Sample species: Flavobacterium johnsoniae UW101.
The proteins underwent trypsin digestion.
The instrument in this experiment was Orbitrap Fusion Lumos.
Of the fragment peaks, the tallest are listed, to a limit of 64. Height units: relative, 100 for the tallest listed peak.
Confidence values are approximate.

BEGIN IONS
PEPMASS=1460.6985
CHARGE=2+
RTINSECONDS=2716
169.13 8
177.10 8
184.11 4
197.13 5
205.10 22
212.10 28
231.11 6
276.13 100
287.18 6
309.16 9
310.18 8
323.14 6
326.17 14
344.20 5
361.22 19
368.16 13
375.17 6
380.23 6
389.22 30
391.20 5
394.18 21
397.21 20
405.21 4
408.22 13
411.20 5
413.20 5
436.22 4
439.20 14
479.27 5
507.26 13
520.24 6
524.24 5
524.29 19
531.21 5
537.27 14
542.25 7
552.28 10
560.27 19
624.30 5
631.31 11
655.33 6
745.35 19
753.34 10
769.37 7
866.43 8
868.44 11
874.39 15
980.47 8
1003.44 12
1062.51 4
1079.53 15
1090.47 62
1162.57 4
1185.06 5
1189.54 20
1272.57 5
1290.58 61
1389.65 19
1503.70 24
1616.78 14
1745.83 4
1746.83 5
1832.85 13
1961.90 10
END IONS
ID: GFALYPNPVESELNVTVSEENAYSYK
P(correct): 0.99
Mods: none
Error: +0.3 ppm
Explained intensity: 78%
Bonds covered: 20 of 25
Measured neutral mass: 2919.382 Da
Annotated peaks:
276.13	b3
1090.47	y9
1290.58	y11
389.22	b4
212.10	internal-PN
1503.70	y13
205.10	b2
397.21	y3
1189.54	y10
361.22	a4
560.27	y4
745.35	y6
524.29	a5
1389.65	y12
874.39	y7
326.17	internal-PVE
1616.78	y14
537.27	internal-PNPVE
408.22	internal-PNPV
1832.85	y16
1003.44	y8
631.31	y5
1961.90	y17
552.28	b5
309.16	internal-PNP
169.13	internal-PV-CO
177.10	a2
310.18	y2
542.25	internal-PVESE
375.17	internal-YPN
655.33	internal-PVESEL
624.30	internal-PNPVES
413.20	internal-PVES
197.13	internal-PV
1746.83	y15 isotope
1185.06	y21 2+
1272.57	y11-H2O
184.11	internal-PN-CO
1745.83	y15